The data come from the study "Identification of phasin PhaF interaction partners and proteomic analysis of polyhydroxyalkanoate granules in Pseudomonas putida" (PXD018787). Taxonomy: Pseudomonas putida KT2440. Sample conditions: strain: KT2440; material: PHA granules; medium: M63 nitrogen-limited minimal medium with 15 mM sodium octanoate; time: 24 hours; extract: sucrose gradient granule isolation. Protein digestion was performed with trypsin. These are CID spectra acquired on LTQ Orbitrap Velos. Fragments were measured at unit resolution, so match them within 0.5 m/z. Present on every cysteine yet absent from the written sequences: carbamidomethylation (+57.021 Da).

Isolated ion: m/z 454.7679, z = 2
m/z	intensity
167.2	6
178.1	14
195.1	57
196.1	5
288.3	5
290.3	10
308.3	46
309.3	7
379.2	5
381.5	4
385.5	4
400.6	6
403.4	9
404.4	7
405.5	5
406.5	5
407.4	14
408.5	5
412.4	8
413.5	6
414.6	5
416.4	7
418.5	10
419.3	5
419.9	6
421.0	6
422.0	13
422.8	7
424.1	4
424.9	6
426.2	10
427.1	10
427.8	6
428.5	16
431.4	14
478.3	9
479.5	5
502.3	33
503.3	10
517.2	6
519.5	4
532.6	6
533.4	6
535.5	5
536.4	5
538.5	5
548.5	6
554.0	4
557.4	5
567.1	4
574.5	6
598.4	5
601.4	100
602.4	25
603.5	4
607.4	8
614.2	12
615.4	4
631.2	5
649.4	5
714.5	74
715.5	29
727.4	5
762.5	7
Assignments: 431.4 y4 | 502.3 y5 | 601.4 y6 | 714.5 y7 | 195.1 b2 | 308.3 b3 | 407.4 b4 | 478.3 b5 | 649.4 b7 | 762.5 b8 | 290.3 b3-H2O | 167.2 a2 | 408.5 b4 iso1 | 503.3 y5 iso1 | 602.4 y6 iso1 | 715.5 y7 iso1
Top hit: GHIVAGNIK
Posterior probability: 99%
Modifications: none
Chemical formula: C40H69N13O11
Precursor error: -3.0 ppm
Matched intensity: 59%
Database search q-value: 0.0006